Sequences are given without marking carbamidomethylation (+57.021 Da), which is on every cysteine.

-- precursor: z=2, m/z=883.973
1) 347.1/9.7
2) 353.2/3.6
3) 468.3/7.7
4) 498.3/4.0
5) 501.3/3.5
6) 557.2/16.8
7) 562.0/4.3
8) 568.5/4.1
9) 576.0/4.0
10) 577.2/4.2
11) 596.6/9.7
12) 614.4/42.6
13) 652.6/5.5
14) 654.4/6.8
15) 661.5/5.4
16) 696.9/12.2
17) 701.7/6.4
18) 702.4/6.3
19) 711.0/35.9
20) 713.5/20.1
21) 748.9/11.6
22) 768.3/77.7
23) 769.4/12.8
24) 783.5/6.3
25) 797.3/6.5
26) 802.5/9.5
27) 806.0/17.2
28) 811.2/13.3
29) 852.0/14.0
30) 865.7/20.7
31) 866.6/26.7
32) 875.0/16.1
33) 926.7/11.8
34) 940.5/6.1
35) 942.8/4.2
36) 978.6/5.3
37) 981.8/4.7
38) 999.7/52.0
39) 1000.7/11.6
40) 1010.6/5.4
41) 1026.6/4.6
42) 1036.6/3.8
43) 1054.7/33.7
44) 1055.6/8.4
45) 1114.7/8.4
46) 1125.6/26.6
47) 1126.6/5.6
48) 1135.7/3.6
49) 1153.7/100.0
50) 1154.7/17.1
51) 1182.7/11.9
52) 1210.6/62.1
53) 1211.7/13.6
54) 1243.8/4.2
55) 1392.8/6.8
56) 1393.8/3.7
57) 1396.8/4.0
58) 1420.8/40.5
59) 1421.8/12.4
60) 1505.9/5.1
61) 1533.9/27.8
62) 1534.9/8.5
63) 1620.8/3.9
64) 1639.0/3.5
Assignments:
m/z 347.1: y3+ +ISK
m/z 557.2: y5+ +PI
m/z 614.4: y6+ +G
m/z 713.5: y7+ +V
m/z 942.8: y9+ +TQ
m/z 999.7: y10+ +G
m/z 1114.7: y11+ +D
m/z 1243.8: y12+ +E
m/z 748.9: y14++ +PR
m/z 806.0: y15++ +N
m/z 768.3: b7+
m/z 926.7: b9+ +GT
m/z 1054.7: b10+ +Q
m/z 1153.7: b11+ +V
m/z 1210.6: b12+ +G
m/z 1420.8: b14+ +PI
m/z 711.0: b14++
m/z 1533.9: b15+ +I
m/z 1620.8: b16+ +S
m/z 811.2: b16++
m/z 981.8: y10-H2O+
m/z 1036.6: b10-H2O+
m/z 1135.7: b11-H2O+
m/z 1026.6: a10+
m/z 1125.6: a11+
m/z 1182.7: a12+
m/z 1392.8: a14+
m/z 1505.9: a15+
m/z 875.0: p-H2O++
m/z 769.4: b7+ 13C
m/z 1000.7: y10+ 13C
m/z 1055.6: b10+ 13C
m/z 1154.7: b11+ 13C
m/z 1211.7: b12+ 13C
m/z 1421.8: b14+ 13C
m/z 1534.9: b15+ 13C
Best hit: VGNPREDGTQVGPIISK
Confidence: very high
Alternative assignments: n/a
Chemical formula: C75H127N23O26
Intensity explained: 79%
Cleavages seen: 13 of 16
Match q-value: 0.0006
Protein match: Putative aldehyde dehydrogenase (SAV2122, Q99SD6)
Organism: Staphylococcus aureus
Residues the ladder does not order: V1-G2, P4-R5, P13-I14

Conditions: Source organism: Staphylococcus aureus subsp. aureus str. Newman. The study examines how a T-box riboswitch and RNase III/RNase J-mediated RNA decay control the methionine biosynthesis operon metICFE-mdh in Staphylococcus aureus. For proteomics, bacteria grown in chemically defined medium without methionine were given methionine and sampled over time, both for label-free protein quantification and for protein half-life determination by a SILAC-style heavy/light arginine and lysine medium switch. Protease: trypsin. Fragment masses are of low resolution, good to about 0.5 m/z.